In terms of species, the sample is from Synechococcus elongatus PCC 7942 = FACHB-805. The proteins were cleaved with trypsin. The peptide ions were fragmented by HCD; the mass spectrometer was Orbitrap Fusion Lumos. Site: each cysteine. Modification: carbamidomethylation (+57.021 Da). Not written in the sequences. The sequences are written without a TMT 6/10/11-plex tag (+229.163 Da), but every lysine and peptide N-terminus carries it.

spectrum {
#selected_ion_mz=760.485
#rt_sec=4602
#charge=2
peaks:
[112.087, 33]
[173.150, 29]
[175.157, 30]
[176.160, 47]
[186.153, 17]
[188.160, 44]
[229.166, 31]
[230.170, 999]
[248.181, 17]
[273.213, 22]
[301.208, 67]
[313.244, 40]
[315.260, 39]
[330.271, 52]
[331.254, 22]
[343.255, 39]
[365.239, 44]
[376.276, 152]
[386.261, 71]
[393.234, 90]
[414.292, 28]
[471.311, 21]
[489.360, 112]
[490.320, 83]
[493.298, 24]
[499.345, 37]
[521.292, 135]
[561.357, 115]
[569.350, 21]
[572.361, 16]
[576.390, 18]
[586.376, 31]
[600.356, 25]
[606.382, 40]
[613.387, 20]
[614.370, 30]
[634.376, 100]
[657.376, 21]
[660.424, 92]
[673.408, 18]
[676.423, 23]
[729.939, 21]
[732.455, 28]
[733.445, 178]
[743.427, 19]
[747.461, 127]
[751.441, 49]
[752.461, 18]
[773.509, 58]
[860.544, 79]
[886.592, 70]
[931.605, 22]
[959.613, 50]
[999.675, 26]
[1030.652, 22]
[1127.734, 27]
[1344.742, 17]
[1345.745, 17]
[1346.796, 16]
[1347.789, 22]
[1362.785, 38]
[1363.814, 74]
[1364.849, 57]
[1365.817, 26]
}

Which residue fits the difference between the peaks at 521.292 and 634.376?
Taking the difference yields 113.084, in agreement with leucine or isoleucine (L/I), residue mass 113.084.

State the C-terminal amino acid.
K = lysine.

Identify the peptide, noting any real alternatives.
{"YQILIVANK": "confident"}

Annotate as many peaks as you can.
230.170 whole tag, 365.239 a1, 376.276 y1, 393.234 b1, 490.320 y2, 493.298 a2, 521.292 b2, 561.357 y3, 606.382 a3, 634.376 b3, 660.424 y4, 747.461 b4, 773.509 y5, 860.544 b5, 886.592 y6, 959.613 b6, 999.675 y7, 1030.652 b7, 1127.734 y8

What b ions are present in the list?
b1, b2, b3, b4, b5, b6 and b7.